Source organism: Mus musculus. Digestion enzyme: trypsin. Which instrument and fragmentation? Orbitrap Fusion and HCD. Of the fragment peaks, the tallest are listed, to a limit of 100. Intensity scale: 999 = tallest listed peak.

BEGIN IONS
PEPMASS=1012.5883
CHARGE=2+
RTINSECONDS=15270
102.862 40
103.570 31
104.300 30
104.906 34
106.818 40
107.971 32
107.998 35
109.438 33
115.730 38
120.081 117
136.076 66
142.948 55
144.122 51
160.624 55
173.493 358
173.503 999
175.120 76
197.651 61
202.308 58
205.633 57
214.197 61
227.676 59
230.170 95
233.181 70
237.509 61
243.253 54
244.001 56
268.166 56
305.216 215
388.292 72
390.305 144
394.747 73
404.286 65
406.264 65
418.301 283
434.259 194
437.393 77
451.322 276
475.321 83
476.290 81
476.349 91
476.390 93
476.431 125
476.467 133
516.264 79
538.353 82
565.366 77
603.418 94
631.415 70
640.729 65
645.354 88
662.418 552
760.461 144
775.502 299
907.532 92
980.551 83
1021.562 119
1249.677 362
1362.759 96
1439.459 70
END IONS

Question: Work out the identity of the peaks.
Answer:
y1 +K(tmtpro) 451.322
y2 +N 565.366
y3 +P 662.418
y4 +L 775.502
b1 +(tmtpro)-L 418.301
b2 +G 475.321
b4 +GV 631.415
b5 +E 760.461
b6 +F 907.532
b7 +N 1021.562
b9 +ID 1249.677
b10 +L 1362.759
a1 390.305
a4 603.418
imm F 120.081
whole tag 305.216

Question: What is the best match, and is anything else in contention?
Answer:
- (tmtpro)-LGGVEFNIDLPNK(tmtpro) (0.99)

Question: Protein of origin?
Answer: Copper transport protein ATOX1 (Atox1, O08997), residues 26 to 38.

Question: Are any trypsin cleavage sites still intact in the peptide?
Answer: None.